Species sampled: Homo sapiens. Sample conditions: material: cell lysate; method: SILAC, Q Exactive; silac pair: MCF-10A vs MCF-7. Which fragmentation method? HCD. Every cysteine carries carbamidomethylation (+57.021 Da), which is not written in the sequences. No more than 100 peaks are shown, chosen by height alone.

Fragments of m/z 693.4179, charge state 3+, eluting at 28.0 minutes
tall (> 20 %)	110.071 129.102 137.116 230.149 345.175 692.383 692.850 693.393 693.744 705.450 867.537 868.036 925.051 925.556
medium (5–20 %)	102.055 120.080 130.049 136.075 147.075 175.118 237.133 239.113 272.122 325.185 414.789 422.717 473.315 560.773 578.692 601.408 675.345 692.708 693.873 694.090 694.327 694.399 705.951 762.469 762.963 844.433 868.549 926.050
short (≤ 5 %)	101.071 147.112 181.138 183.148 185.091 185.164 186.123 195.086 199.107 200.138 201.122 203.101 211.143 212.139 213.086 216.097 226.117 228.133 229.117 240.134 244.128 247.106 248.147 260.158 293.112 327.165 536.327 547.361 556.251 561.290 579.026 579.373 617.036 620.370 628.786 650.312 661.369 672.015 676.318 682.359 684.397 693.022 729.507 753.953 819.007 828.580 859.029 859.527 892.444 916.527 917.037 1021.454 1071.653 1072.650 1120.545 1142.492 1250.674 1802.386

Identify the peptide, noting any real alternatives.
TKDPLNPIKQDVKKGKLR
Confidence: high, 99%

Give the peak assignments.
m/z 101.071: imm(Q)
m/z 175.118: y1
m/z 200.138: y3-NH3^2
m/z 212.139: b2-H2O
m/z 230.149: b2
m/z 325.185: int PLN
m/z 327.165: b3-H2O
m/z 345.175: b3
m/z 414.789: y7^2
m/z 473.315: y4
m/z 536.327: y9^2
m/z 578.692: y15^3
m/z 579.026: y15^3 isotope
m/z 601.408: y5
m/z 617.036: y16^3
m/z 705.450: y12^2
m/z 705.951: y12^2 isotope
m/z 729.507: y6
m/z 753.953: y13-NH3^2
m/z 762.469: y13^2
m/z 819.007: y14^2
m/z 828.580: y7
m/z 859.029: y15-NH3^2
m/z 859.527: y15-NH3^2 isotope
m/z 867.537: y15^2
m/z 868.036: y15^2 isotope
m/z 916.527: y16-NH3^2
m/z 917.037: y16-NH3^2 isotope
m/z 925.051: y16^2
m/z 925.556: y16^2 isotope
m/z 926.050: y16^2 2nd isotope
m/z 1071.653: y9
m/z 1072.650: y9 isotope
m/z 1250.674: b11